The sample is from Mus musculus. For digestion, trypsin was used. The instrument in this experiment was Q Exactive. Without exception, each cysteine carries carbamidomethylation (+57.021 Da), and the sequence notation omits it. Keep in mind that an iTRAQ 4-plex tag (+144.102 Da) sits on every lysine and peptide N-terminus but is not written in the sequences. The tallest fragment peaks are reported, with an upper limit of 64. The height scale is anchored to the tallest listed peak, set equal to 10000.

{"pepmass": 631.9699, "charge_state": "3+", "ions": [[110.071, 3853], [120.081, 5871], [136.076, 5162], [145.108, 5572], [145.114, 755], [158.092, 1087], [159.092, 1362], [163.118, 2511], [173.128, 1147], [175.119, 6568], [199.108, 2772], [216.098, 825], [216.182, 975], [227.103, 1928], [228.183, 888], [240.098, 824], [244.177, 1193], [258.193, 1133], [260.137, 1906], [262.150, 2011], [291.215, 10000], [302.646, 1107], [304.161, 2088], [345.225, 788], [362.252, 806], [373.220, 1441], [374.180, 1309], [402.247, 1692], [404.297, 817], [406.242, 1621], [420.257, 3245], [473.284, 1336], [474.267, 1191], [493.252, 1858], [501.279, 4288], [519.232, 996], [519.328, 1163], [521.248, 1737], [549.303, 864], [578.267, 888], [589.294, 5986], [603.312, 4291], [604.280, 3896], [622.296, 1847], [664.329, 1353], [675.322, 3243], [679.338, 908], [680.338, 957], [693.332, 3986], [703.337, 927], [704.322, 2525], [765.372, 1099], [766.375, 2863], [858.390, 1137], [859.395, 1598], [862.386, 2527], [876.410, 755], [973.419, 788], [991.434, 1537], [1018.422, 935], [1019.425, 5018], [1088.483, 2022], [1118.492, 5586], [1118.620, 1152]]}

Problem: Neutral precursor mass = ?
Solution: Neutral mass = 3 × (m/z − 1.00728) = 1892.888 Da.

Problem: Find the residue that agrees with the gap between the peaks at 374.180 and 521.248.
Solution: Taking the difference yields 147.068, in agreement with phenylalanine (F), residue mass 147.068.

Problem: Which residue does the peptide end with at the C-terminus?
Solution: R (arginine).

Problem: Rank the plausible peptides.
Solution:
  DNFTAIPEGTN[Deamidated]GVEER, very strong, 98%

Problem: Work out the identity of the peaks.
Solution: 120.081 (imm. F); 145.108 (tag ion); 158.092 (y1-NH3); 175.119 (y1); 260.137 (b1); 304.161 (y2); 374.180 (b2); 493.252 (a3); 521.248 (b3); 589.294 (y5); 604.280 (b4-H2O); 622.296 (b4); 675.322 (b5-H2O); 693.332 (b5); 704.322 (y6); 862.386 (y8); 973.419 (y9-H2O); 991.434 (y9); 1088.483 (y10)

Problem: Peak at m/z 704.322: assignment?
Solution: m/z: 704.322 | Ion: y6 | Description: the last 6 residues (NGVEER), charge 1+

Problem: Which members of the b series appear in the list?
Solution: b1, b2, b3, b4 and b5.